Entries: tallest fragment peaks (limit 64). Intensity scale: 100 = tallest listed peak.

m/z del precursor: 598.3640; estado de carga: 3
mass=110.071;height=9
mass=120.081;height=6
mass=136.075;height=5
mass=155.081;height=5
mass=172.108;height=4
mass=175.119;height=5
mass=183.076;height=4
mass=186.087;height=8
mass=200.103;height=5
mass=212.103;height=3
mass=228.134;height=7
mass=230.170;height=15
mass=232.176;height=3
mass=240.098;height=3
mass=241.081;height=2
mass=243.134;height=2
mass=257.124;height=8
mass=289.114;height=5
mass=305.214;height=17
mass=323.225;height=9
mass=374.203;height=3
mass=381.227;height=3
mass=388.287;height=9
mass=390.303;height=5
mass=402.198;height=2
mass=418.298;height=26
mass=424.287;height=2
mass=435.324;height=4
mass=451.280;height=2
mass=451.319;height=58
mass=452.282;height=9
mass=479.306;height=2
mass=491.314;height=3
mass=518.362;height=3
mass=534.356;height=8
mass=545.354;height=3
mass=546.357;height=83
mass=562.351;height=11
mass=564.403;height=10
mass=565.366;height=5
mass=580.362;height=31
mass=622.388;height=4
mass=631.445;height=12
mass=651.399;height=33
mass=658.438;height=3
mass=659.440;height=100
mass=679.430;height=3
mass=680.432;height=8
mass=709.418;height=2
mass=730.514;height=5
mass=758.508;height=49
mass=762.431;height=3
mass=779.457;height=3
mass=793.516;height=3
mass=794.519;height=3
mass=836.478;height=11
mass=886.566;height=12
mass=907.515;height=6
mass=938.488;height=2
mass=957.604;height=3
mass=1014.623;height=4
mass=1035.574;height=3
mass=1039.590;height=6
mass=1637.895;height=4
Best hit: (+304.21)-LQLVQAGQAEK(+304.21) (near certain)
Molecular formula: C67[13C]14H139N17[15N]4O23 | Mass error: -0.1 ppm | Observed mass: 1792.070 Da | Order taken from the database: none
Interpreted peaks:
* 659.440 = b3
* 546.357 = b2
* 451.319 = y1
* 758.508 = b4
* 651.399 = y3
* 580.362 = y2
* 418.298 = b1
* 305.214 = cleaved tag
* 886.566 = b5
* 631.445 = a3
* 836.478 = y5
* 562.351 = y2-H2O
* 186.087 = int GQ
* 257.124 = int QAG
* 228.134 = int VQ
* 907.515 = y6
* 730.514 = a4
* 390.303 = a1
* 200.103 = int QA
* 1014.623 = b7
* 172.108 = int QA-CO
* 518.362 = a2
* 957.604 = b6
* 762.431 = y4-NH3
* 1035.574 = y7
* 779.457 = y4
* 381.227 = y4-H2O(2+)

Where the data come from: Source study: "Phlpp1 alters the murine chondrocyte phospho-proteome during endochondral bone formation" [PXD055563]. Organism(s): Mus musculus. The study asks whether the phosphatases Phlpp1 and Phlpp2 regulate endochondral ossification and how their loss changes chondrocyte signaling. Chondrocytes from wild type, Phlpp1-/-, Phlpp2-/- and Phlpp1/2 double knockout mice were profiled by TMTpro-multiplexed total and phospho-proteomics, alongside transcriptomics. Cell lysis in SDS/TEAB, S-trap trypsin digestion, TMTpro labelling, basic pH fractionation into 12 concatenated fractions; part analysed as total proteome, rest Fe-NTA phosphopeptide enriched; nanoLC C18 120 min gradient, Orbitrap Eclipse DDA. Conditions of this sample: material: chondrocytes; extract: total protein (unenriched); fraction: 01. enzyme=trypsin.